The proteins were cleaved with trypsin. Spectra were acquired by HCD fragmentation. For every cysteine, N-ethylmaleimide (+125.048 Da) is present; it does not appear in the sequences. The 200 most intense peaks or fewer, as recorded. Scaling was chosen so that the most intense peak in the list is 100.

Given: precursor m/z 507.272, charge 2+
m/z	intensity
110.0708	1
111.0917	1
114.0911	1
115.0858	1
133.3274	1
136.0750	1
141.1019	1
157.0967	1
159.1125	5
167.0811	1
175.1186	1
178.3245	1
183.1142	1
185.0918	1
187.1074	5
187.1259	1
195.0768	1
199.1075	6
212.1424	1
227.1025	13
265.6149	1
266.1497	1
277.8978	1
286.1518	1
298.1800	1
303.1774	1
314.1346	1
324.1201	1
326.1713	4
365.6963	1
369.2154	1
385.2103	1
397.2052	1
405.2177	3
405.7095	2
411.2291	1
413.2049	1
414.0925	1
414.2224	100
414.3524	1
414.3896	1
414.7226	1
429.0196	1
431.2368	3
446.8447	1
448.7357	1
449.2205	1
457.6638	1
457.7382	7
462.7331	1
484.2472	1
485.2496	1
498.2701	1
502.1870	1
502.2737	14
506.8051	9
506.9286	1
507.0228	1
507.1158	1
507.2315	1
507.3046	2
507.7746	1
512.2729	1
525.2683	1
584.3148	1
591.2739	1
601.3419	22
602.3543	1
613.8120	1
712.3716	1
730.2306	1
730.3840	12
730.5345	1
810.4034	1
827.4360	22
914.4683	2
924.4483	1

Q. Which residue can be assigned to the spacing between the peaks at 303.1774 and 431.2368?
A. Gap of 128.0594 observed, consistent with residue mass 128.0586 for glutamine (Q).

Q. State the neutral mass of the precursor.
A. 1012.529 Da, from (m/z − 1.00728) × 2.

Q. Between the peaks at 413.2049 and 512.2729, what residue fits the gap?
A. Difference 99.0680, in line with valine (V) (residue mass 99.0684).

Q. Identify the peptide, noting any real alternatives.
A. VSPEVAQQR (0.99)

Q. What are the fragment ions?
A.
414.2224	y7++
601.3419	y5
827.4360	y7
502.2737	y4
227.1025	internal PE
730.3840	y6
457.7382	y8++
199.1075	internal PE-CO
159.1125	a2
187.1074	b2
326.1713	internal PEV
431.2368	y3
405.2177	y7-H2O++
914.4683	y8
405.7095	y7-NH3++
175.1186	y1
303.1774	y2
498.2701	parent-H2O++
413.2049	b4
314.1346	internal SPE
414.7226	y7++ isotope
712.3716	y6-H2O
397.2052	internal PEVA
185.0918	internal SP
157.0967	internal SP-CO
512.2729	b5
385.2103	a4
448.7357	y8-H2O++
167.0811	internal SP-H2O
449.2205	y8-NH3++
286.1518	y2-NH3
584.3148	y5-NH3
810.4034	y7-NH3
266.1497	b3-H2O
365.6963	y6++
525.2683	internal PEVAQ

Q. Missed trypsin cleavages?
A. There are none.